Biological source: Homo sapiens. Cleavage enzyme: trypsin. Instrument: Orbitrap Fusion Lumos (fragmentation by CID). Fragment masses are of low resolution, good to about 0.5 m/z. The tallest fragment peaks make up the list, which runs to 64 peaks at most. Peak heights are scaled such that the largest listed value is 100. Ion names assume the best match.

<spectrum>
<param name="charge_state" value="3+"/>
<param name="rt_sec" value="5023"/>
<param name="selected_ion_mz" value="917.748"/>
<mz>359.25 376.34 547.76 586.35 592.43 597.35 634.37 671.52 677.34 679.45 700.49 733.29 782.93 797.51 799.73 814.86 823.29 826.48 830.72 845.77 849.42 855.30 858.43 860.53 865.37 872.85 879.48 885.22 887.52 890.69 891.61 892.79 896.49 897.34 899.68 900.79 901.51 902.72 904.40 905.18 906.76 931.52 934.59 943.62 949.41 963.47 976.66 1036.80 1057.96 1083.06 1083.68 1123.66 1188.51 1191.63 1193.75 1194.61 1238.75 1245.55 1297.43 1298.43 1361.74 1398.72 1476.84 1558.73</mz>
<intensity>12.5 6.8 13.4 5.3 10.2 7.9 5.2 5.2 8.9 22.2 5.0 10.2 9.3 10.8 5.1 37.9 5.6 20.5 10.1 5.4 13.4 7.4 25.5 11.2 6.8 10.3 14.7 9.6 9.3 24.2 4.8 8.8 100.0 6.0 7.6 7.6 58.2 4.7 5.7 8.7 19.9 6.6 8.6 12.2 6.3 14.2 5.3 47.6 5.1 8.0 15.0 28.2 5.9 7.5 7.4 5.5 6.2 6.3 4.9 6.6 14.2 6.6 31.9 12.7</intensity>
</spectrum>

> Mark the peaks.
y1 = 376.34; y3 = 592.43; y4 = 679.45; y5 = 826.48; y8 = 1123.66; y9 = 1238.75; y10 = 1398.72; y11 = 1558.73; b1 = 359.25; b4 = 634.37; b5 = 797.51; b6 = 934.59; b7 2+ = 547.76; b8 2+ = 597.35; b9 2+ = 677.34; b11 2+ = 814.86; b12 2+ = 858.43; b13 2+ = 906.76; b14 2+ = 963.47; b12-H2O 2+ = 849.42; b15 2+ or y7 = 1036.80

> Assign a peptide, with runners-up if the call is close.
(tmt)-EAGM(ox)YHC(cam)VC(cam)C(cam)DSPLFSSEK(tmt) (firm)

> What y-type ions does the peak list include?
y1, y3, y4, y5, y8, y9, y10 and y11.